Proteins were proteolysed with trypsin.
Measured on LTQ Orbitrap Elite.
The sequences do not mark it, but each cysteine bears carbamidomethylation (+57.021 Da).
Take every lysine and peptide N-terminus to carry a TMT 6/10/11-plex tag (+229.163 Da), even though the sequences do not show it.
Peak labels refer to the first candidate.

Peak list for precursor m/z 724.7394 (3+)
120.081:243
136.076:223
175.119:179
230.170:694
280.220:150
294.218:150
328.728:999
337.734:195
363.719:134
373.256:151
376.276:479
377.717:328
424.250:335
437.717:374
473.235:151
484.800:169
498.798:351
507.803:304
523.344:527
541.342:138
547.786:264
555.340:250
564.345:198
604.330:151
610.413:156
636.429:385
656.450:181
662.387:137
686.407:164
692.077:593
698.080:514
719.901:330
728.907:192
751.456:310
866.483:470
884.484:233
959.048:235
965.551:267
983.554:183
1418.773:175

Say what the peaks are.
mz,ion
120.081,imm F
230.170,whole tag
294.218,b1²⁺
328.728,b2-H3PO4²⁺
376.276,y1
377.717,b2²⁺
498.798,b5-H3PO4²⁺
523.344,y2
547.786,b5²⁺
555.340,b6-H3PO4²⁺
604.330,b6²⁺
636.429,y3
656.450,b2-H3PO4
662.387,b8-H3PO4²⁺
692.077,prec-H3PO4³⁺
719.901,b9-H3PO4²⁺
751.456,y4
866.483,y5
965.551,y6
1418.773,y10

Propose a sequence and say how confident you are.
KS(+79.97)PNELVDDLFK [99%]

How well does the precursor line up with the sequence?
The m/z calculates to 724.7355, so the error is +5.3 ppm.